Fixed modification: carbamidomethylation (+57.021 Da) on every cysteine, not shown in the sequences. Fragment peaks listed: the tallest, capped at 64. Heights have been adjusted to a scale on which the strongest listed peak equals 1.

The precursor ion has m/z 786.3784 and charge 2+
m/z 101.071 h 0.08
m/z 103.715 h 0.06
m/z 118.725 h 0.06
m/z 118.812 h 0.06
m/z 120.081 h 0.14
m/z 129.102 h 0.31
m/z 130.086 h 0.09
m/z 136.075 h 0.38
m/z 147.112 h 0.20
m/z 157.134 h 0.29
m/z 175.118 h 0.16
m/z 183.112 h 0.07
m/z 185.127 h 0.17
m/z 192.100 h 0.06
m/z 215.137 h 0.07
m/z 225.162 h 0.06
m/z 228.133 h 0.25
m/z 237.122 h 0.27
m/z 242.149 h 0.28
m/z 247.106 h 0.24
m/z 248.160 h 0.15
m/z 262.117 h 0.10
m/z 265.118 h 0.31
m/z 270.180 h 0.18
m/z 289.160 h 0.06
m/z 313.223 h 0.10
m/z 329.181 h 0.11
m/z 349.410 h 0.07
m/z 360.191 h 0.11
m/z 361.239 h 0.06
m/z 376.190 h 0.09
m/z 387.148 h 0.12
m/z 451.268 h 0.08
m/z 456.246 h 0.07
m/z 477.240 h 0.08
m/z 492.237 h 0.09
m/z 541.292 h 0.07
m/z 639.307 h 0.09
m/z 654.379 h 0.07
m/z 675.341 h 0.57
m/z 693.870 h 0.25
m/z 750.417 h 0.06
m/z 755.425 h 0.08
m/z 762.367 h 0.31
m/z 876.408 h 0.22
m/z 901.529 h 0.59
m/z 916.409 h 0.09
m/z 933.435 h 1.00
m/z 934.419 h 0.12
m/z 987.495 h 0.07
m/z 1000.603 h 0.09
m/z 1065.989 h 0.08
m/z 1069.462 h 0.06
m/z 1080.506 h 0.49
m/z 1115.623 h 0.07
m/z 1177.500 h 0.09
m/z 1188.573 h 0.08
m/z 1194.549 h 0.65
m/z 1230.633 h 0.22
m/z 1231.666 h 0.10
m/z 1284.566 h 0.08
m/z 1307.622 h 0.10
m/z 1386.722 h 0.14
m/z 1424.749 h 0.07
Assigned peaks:
175.118,y1
289.160,y2
376.190,y3
477.240,y4
675.341,y6
762.367,y7
876.408,y8
933.435,y9
1080.506,y10
1194.549,y11
1307.622,y12
265.118,b2
492.237,b4
639.307,b5
916.409,y9-NH3
1177.500,y11-NH3
247.106,b2-H2O
360.191,b3-H2O
237.122,a2
215.137,int. TI
228.133,int. IN
262.117,int. NF
329.181,int. TIN
120.081,immonium F
136.075,immonium Y
Sequences that fit: {"YTINFGNSPTTSNR": 0.99}
PTMs: none
Calculated mass: 1570.7376 Da
Precursor error: +3.0 ppm
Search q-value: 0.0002
From protein: Bulb-type lectin domain-containing protein (AXG93_2923s1010, A0A176W3V3)
Location: 340-353
Species: Marchantia polymorpha
Neutral mass: 1570.742 Da
Order taken from the database: Y1-T2, P9-T10

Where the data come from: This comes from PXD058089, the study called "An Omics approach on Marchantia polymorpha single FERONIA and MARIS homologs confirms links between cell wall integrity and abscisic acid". Species of origin: Marchantia polymorpha. Sample conditions: run type: fraction series; material: thallus with rhizoids; pooled conditions: Tak-1, Tak-2, Mpfer-1, Mpmri-1; extract: strong cation exchange fractionation; fraction: SCX fraction 5. The protease here was trypsin. These are HCD spectra acquired on Q Exactive Plus.